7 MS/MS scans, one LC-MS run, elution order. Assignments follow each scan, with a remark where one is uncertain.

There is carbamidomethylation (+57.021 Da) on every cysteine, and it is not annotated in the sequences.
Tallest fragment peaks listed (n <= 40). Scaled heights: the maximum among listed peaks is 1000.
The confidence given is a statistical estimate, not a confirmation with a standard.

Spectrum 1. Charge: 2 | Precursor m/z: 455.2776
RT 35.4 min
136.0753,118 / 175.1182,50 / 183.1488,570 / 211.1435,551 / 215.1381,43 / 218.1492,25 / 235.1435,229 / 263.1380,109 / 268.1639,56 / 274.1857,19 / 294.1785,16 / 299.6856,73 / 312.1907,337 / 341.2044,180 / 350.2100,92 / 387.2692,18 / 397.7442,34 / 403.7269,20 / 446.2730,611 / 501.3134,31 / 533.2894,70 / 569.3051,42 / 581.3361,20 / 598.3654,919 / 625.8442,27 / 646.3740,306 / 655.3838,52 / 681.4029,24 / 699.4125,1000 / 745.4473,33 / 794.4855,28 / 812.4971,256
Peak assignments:
m/z 175.1182: y1
m/z 274.1857: y2
m/z 387.2692: y3
m/z 501.3134: y4
m/z 598.3654: y5
m/z 299.6856: y5^2
m/z 699.4125: y6
m/z 350.2100: y6^2
m/z 812.4971: y7
m/z 211.1435: b2
m/z 312.1907: b3
m/z 581.3361: y5-NH3
m/z 681.4029: y6-H2O
m/z 341.2044: y6-H2O^2
m/z 794.4855: y7-H2O
m/z 397.7442: y7-H2O^2
m/z 294.1785: b3-H2O
m/z 183.1488: a2
m/z 446.2730: parent-H2O^2
m/z 215.1381: int LT
Suggested sequence: PLTPNIVR
Est. probability: 0.99
Molecular formula: C41H72N12O11 | Precursor mass error: -4.1 ppm | Bond coverage: 7 of 7

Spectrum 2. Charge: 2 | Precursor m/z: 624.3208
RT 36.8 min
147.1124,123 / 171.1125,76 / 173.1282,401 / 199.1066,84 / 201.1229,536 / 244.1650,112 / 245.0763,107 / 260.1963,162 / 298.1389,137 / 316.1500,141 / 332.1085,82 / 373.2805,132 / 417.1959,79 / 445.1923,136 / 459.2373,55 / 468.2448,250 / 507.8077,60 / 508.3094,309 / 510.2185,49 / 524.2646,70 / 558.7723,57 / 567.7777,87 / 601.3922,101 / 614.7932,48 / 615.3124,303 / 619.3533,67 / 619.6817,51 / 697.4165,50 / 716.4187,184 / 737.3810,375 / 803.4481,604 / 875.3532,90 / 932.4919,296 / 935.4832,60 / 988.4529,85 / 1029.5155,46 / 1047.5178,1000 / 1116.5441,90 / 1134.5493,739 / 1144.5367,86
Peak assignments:
m/z 147.1124: y1
m/z 260.1963: y2
m/z 373.2805: y3
m/z 601.3922: y5
m/z 716.4187: y6
m/z 803.4481: y7
m/z 932.4919: y8
m/z 1047.5178: y9
m/z 524.2646: y9^2
m/z 1134.5493: y10
m/z 567.7777: y10^2
m/z 201.1229: b2
m/z 316.1500: b3
m/z 445.1923: b4
m/z 875.3532: b8
m/z 988.4529: b9
m/z 1029.5155: y9-H2O
m/z 1116.5441: y10-H2O
m/z 558.7723: y10-H2O^2
m/z 298.1389: b3-H2O
m/z 173.1282: a2
m/z 417.1959: a4
m/z 615.3124: parent-H2O^2
m/z 245.0763: int DE
m/z 332.1085: int SDE
Suggested sequence: LSDESDEVILK
Est. probability: 0.99
Molecular formula: C53H90N12O22 | Precursor mass error: -1.8 ppm | Bond coverage: 9 of 10

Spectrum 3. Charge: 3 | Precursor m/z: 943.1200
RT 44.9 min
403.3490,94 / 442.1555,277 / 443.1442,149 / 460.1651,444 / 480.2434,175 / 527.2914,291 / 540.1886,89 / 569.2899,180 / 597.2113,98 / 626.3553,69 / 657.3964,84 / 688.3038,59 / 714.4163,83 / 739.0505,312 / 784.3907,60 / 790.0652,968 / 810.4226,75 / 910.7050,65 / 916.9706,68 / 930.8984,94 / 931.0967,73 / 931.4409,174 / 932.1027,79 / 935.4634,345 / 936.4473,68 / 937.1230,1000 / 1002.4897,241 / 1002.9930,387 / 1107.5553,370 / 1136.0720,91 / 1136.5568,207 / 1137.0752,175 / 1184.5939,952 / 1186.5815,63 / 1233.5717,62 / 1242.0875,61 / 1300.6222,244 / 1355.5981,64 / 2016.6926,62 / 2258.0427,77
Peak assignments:
m/z 527.2914: y5
m/z 626.3553: y6
m/z 810.4226: y15^2
m/z 1002.4897: y19^2
m/z 1107.5553: y21^2
m/z 1136.0720: y22^2
m/z 1184.5939: y23^2
m/z 460.1651: b4
m/z 442.1555: b4-H2O
m/z 443.1442: b4-NH3
m/z 540.1886: b5-NH3
m/z 597.2113: b6-NH3
m/z 937.1230: parent-H2O^3
m/z 480.2434: int PGPLD
m/z 1002.9930: y19^2+i
Suggested sequence: QTDDPGPLDGPDLQASHSELQVPTPGR
Est. probability: 0.90
Molecular formula: C119H187N35O45 | Precursor mass error: -1.4 ppm | Bond coverage: 7 of 26

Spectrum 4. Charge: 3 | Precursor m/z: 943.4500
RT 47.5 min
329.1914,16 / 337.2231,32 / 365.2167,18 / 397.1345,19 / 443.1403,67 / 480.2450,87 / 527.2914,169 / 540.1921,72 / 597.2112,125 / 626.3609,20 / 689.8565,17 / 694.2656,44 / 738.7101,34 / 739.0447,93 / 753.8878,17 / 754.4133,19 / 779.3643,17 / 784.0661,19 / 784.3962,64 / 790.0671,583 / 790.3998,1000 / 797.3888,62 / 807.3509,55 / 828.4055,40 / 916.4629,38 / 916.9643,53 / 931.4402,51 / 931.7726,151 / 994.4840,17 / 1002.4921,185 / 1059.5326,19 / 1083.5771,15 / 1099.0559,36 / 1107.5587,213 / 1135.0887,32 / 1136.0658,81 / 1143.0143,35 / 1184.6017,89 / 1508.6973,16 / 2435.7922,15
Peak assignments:
m/z 329.1914: y3
m/z 527.2914: y5
m/z 626.3609: y6
m/z 754.4133: y7
m/z 1083.5771: y10
m/z 689.8565: y13^2
m/z 753.8878: y14^2
m/z 916.4629: y17^2
m/z 1002.4921: y19^2
m/z 1107.5587: y21^2
m/z 1136.0658: y22^2
m/z 1184.6017: y23^2
m/z 828.4055: y24^3
m/z 1099.0559: y21-NH3^2
m/z 443.1403: b4-NH3
m/z 540.1921: b5-NH3
m/z 597.2112: b6-NH3
m/z 694.2656: b7-NH3
m/z 807.3509: b8-NH3
m/z 365.2167: int PGPL
m/z 480.2450: int PGPLD
m/z 916.9643: y17^2+i
Suggested sequence: QTDDPGPLDGPDLQASHSELQVPTPGR with an M+1 precursor
Est. probability: 0.85
Molecular formula: C119H187N35O45 | Bond coverage: 13 of 26

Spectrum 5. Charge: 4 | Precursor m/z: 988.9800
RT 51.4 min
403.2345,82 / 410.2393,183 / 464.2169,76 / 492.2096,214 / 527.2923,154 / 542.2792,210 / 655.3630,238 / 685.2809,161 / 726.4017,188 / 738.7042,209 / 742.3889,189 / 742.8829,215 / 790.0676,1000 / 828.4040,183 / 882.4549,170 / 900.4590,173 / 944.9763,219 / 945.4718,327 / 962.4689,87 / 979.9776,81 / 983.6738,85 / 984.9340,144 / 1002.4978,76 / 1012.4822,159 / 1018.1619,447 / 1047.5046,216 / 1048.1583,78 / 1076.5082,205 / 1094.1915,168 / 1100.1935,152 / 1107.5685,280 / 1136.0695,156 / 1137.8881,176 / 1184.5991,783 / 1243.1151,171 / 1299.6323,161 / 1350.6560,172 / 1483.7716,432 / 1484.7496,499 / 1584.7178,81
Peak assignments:
m/z 527.2923: y5
m/z 944.9763: y18^2
m/z 1002.4978: y19^2
m/z 1107.5685: y21^2
m/z 738.7042: y21^3
m/z 1136.0695: y22^2
m/z 1184.5991: y23^2
m/z 790.0676: y23^3
m/z 828.4040: y24^3
m/z 1299.6323: y25^2
m/z 1018.1619: y30^3
m/z 542.2792: b5
m/z 655.3630: b6
m/z 726.4017: b7
m/z 900.4590: b9
m/z 1584.7178: b16
m/z 882.4549: b9-H2O
m/z 945.4718: y18^2+i
Suggested sequence: EVLAEIASSPAGQTDDPGPLDGPDLQASHSELQVPTPGR with an M+1 precursor
Est. probability: 0.65
Runners-up: EVLAEIASSPAGQ(+0.98)TDDPGPLDGPDLQASHSELQVPTPGR (0.25)
Either deamidation, or the instrument picked a heavier isotope.

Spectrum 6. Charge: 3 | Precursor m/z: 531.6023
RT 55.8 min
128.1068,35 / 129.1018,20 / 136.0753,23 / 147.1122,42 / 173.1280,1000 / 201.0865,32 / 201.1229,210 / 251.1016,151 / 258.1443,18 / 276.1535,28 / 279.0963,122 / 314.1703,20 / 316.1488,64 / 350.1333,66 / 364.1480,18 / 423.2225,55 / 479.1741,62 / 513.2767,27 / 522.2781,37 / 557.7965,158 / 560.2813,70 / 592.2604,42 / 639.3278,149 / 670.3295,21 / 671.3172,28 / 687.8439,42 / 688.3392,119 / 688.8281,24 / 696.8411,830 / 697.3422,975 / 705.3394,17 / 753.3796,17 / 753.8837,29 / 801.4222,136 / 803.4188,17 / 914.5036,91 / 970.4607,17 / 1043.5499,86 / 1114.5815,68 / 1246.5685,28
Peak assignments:
m/z 147.1122: y1
m/z 276.1535: y2
m/z 423.2225: y3
m/z 560.2813: y4
m/z 688.3392: y5
m/z 801.4222: y6
m/z 914.5036: y7
m/z 1043.5499: y8
m/z 522.2781: y8^2
m/z 1114.5815: y9
m/z 557.7965: y9^2
m/z 639.3278: y10^2
m/z 696.8411: y11^2
m/z 753.3796: y12^2
m/z 201.1229: b2
m/z 316.1488: b3
m/z 129.1018: y1-H2O
m/z 258.1443: y2-H2O
m/z 670.3295: y5-H2O
m/z 671.3172: y5-NH3
m/z 513.2767: y8-H2O^2
m/z 173.1280: a2
m/z 201.0865: int AE
m/z 251.1016: int DY-CO
m/z 279.0963: int DY
m/z 314.1703: int AEL
m/z 350.1333: int DYA
m/z 364.1480: int YAE
m/z 479.1741: int DYAE
m/z 136.0753: Imm-Y
m/z 697.3422: y11^2+i
m/z 753.8837: y12^2+i
Suggested sequence: SIDYAELLQHFEK
Est. probability: 0.99
Molecular formula: C73H109N17O23 | Precursor mass error: -2.0 ppm | Bond coverage: 12 of 12

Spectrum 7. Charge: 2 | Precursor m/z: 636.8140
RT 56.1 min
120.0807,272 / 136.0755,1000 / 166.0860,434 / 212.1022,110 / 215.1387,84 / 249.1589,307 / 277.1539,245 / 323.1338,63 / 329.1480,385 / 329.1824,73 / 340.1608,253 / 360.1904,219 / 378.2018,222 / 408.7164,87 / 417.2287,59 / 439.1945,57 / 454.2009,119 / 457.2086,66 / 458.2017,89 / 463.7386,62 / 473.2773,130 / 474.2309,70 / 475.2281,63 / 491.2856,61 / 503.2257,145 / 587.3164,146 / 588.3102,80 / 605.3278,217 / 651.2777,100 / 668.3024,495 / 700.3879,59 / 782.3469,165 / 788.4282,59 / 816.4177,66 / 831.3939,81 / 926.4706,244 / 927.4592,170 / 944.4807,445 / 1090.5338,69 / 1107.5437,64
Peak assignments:
m/z 166.0860: y1
m/z 329.1480: y2
m/z 457.2086: y3
m/z 668.3024: y5
m/z 782.3469: y6
m/z 277.1539: b2
m/z 378.2018: b3
m/z 491.2856: b4
m/z 605.3278: b5
m/z 816.4177: b7
m/z 944.4807: b8
m/z 1107.5437: b9
m/z 439.1945: y3-H2O
m/z 651.2777: y5-NH3
m/z 360.1904: b3-H2O
m/z 473.2773: b4-H2O
m/z 587.3164: b5-H2O
m/z 926.4706: b8-H2O
m/z 927.4592: b8-NH3
m/z 249.1589: a2
m/z 788.4282: a7
m/z 212.1022: int NP
m/z 215.1387: int TI
m/z 329.1824: int TIN
m/z 340.1608: int PNQ
m/z 454.2009: int NPNQ
m/z 503.2257: int PNQY
m/z 120.0807: Imm-F
m/z 136.0755: Imm-Y
Suggested sequence: LYTINPNQYF
Est. probability: 0.99
Molecular formula: C61H85N13O17 | Precursor mass error: -4.1 ppm | Bond coverage: 7 of 9

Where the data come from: Species: Homo sapiens. Ions fragmented via HCD.